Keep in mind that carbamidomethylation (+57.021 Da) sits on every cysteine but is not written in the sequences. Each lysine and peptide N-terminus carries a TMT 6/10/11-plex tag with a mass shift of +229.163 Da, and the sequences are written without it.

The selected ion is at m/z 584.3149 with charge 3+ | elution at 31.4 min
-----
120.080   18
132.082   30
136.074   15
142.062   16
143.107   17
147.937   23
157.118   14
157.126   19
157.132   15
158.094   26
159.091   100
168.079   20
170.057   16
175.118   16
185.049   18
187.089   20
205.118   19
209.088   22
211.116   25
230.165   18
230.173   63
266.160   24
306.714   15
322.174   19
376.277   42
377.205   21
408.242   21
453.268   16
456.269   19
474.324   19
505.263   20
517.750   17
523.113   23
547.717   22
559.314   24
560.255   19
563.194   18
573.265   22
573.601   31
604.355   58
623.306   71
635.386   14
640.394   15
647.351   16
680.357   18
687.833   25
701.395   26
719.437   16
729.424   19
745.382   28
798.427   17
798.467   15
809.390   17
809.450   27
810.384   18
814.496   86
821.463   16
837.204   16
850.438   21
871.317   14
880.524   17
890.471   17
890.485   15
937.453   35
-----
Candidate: M[Oxidation]M[Oxidation]VWQPINNK
P(correct): 0.99
Runners-up: n/a
Mods: oxidation on M1 and oxidation on M2
Formula: C72[13C]8H129N17[15N]2O20S2
Calculated monoisotopic mass: 1749.9312 Da
Mass error: -4.7 ppm
Protein match: Ribulose bisphosphate carboxylase small subunit, chloroplastic (RBCS, A0A699ZSV4)
Location: 47-56
Precursor neutral mass: 1749.923 Da
Stretches of unproven order: M2-V3, P6-I7
Ions assigned: 376.277 [y1], 604.355 [y3], 814.496 [y5], 377.205 [b1], 623.306 [b3], 809.390 [b4], 937.453 [b5], 559.314 [b3-CH4SO], 159.091 [imm(W)]

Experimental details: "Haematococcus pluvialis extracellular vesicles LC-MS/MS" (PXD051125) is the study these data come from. The study profiles the proteins of extracellular vesicles isolated from the culture medium of the microalga Haematococcus pluvialis at three growth stages (green vegetative motile, green nonmotile, red nonmotile cyst), grown under high light and sodium acetate stress. Two biological replicates per stage were TMT-labelled, pooled, and fractionated by HPLC before LC-MS/MS. The sample: organism: Haematococcus pluvialis; material: extracellular vesicles from culture medium; treatment: high light (350 µmol/m2/s) and sodium acetate (45 mM) stress; extract: exosome protein extraction kit, tryptic peptides; method: TMT labelling, HPLC fractionation, LC-MS/MS. The digestion used trypsin.